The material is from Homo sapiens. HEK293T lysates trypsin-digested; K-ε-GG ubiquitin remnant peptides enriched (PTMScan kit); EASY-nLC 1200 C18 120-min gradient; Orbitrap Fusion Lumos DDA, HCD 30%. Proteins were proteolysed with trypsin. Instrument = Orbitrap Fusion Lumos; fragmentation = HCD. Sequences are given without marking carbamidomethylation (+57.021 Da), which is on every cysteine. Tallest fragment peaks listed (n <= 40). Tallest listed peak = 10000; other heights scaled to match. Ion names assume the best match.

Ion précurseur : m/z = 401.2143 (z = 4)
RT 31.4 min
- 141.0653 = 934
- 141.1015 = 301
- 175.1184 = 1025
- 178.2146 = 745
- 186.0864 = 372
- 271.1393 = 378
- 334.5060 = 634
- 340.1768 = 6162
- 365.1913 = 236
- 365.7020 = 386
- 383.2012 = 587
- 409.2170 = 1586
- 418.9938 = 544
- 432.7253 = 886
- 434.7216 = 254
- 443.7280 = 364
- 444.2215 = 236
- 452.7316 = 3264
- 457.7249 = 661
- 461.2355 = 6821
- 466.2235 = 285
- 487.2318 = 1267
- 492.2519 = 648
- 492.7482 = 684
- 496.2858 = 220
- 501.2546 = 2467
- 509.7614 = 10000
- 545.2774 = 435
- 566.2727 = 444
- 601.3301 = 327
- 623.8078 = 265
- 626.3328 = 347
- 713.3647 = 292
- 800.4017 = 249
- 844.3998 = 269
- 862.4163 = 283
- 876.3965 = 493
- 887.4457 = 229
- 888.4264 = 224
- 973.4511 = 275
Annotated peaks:
y1	175.1184
y9^3	334.5060
y6^2	365.7020
y3-NH3	383.2012
y7^2	409.2170
y8-H2O^2	443.7280
y8-NH3^2	444.2215
y8^2	452.7316
y9-H2O^2	492.2519
y9-NH3^2	492.7482
b4-H2O	496.2858
y9^2	501.2546
b5	601.3301
y12^2	623.8078
y5-NH3	626.3328
y6-NH3	713.3647
y7-NH3	800.4017
y8-NH3	887.4457
ID: LK[GG]GTSPSSSSRPQR 90%
Modified residues: a diglycine remnant of ubiquitin on K2
Monoisotopic mass: 1600.8281 Da
Intensity explained: 30%
Species: Homo sapiens
Measured neutral mass: 1600.828 Da